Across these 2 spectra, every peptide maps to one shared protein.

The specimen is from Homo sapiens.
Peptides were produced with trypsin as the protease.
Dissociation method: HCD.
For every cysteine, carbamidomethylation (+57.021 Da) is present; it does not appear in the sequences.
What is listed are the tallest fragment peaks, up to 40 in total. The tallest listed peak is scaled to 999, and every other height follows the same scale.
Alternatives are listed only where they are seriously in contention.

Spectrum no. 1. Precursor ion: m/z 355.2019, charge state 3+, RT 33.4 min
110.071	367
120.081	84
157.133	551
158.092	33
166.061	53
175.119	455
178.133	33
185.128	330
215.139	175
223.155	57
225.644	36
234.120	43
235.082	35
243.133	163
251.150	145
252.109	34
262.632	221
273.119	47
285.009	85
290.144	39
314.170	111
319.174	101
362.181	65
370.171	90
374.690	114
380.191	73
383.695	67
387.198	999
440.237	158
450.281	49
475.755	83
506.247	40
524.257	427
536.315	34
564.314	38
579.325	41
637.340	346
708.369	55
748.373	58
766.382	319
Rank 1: LALQ(deam)LHPDR (very high)
Matched peaks:
110.071	367	imm(H)
120.081	84	n/a
157.133	551	a2
158.092	33	y1-NH3
166.061	53	n/a
175.119	455	y1
178.133	33	n/a
185.128	330	b2
215.139	175	internal LQ(deam)-CO
223.155	57	internal LH-CO
225.644	36	n/a
234.120	43	n/a
235.082	35	n/a
243.133	163	internal LQ(deam)
251.150	145	internal LH
252.109	34	n/a
262.632	221	y4²⁺
273.119	47	y2-NH3
285.009	85	n/a
290.144	39	y2
314.170	111	internal ALQ(deam)
319.174	101	y5²⁺
362.181	65	n/a
370.171	90	y3-NH3
374.690	114	y6-H2O²⁺
380.191	73	internal Q(deam)LH
383.695	67	y6²⁺
387.198	999	y3
440.237	158	y7²⁺
450.281	49	n/a
475.755	83	y8²⁺
506.247	40	y4-H2O
524.257	427	y4
536.315	34	n/a
564.314	38	n/a
579.325	41	n/a
637.340	346	y5
708.369	55	n/a
748.373	58	y6-H2O
766.382	319	y6

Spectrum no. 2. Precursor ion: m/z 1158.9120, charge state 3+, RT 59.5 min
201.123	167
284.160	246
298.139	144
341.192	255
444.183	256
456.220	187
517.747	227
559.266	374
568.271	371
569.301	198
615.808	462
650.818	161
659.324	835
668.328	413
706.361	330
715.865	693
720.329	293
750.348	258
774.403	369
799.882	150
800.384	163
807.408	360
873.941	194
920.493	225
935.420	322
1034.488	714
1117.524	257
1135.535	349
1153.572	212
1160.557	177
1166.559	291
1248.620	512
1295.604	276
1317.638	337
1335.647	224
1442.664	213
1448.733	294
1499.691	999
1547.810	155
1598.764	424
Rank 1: RGDDLYTNVTISLVESLVGFEMDITHLDGHK (very high)
Matched peaks:
201.123	167	internal VT
284.160	246	n/a
298.139	144	n/a
341.192	255	y3
444.183	256	b4
456.220	187	y4
517.747	227	b9²⁺
559.266	374	b10-H2O²⁺
568.271	371	b10²⁺
569.301	198	y5
615.808	462	b11-H2O²⁺
650.818	161	n/a
659.324	835	b12-H2O²⁺
668.328	413	b12²⁺
706.361	330	y6
715.865	693	b13-H2O²⁺
720.329	293	b6
750.348	258	y13²⁺
774.403	369	b14²⁺
799.882	150	y14²⁺
800.384	163	y14²⁺ M+1
807.408	360	y7
873.941	194	n/a
920.493	225	y8
935.420	322	b8
1034.488	714	b9
1117.524	257	b10-H2O
1135.535	349	b10
1153.572	212	n/a
1160.557	177	n/a
1166.559	291	y10
1248.620	512	b11
1295.604	276	y11
1317.638	337	b12-H2O
1335.647	224	b12
1442.664	213	y12
1448.733	294	b13
1499.691	999	y13
1547.810	155	b14
1598.764	424	y14

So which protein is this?
DnaJ homolog subfamily B member 11 (DNAJB11, Q9UBS4).

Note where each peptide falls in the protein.
LALQLHPDR (48-56), RGDDLYTNVTISLVESLVGFEMDITHLDGHK (254-284).

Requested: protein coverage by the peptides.
Covered residues: 40/358 (11%).